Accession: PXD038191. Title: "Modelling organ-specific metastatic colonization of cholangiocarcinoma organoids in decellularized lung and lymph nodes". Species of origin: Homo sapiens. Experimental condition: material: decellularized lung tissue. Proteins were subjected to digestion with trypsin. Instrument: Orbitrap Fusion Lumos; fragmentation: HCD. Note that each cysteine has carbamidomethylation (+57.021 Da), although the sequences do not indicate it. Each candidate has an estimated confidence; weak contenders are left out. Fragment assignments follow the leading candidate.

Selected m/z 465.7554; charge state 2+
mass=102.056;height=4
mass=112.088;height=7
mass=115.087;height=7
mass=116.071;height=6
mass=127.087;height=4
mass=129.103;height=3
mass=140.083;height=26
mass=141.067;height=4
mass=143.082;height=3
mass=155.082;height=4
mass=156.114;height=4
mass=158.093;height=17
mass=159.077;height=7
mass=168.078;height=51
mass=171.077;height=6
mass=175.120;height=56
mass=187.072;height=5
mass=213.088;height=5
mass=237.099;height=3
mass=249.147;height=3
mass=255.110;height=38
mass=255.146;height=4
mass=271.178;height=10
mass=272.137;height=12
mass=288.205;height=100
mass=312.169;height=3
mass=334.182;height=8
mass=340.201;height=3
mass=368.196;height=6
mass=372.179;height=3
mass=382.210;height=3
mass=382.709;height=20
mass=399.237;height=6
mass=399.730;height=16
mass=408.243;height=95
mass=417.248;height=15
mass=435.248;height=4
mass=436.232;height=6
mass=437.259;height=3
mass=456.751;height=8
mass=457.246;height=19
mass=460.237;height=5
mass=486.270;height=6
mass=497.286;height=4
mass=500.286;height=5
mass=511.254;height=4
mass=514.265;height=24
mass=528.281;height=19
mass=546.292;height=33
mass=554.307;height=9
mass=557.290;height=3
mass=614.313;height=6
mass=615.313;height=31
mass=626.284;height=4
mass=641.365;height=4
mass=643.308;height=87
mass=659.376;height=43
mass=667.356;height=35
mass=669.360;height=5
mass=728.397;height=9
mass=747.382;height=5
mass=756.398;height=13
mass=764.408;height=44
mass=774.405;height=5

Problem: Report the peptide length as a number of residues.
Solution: Peptide length = 7 residues.

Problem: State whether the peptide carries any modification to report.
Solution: The answer is no.

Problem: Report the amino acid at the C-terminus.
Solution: That is arginine (R).

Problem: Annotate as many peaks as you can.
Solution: 102.056 -> immonium E, 112.088 -> immonium R-NH3, 158.093 -> y1-NH3, 175.120 -> y1, 255.110 -> b2-NH3, 271.178 -> y2-NH3, 272.137 -> b2, 288.205 -> y2, 368.196 -> b3-NH3, 372.179 -> int IEE, 399.237 -> y3-H2O, 399.730 -> y6-NH3^2, 408.243 -> y6^2, 417.248 -> y3, 456.751 -> prec-H2O^2, 457.246 -> prec-NH3^2, 486.270 -> a4, 514.265 -> b4, 528.281 -> y4-H2O, 546.292 -> y4, 615.313 -> a5, 626.284 -> b5-NH3, 641.365 -> y5-H2O, 643.308 -> b5, 659.376 -> y5, 728.397 -> a6, 756.398 -> b6

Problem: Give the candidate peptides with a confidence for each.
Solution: DRIEEIR - 90%

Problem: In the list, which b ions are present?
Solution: b2, b4, b5 and b6.

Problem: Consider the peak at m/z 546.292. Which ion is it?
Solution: m/z 546.292 represents y4, namely the last 4 residues (EEIR), charge 1+.

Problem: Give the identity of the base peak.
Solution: The ion observed at m/z 288.205 is y2. It represents the last 2 residues (IR), charge 1+.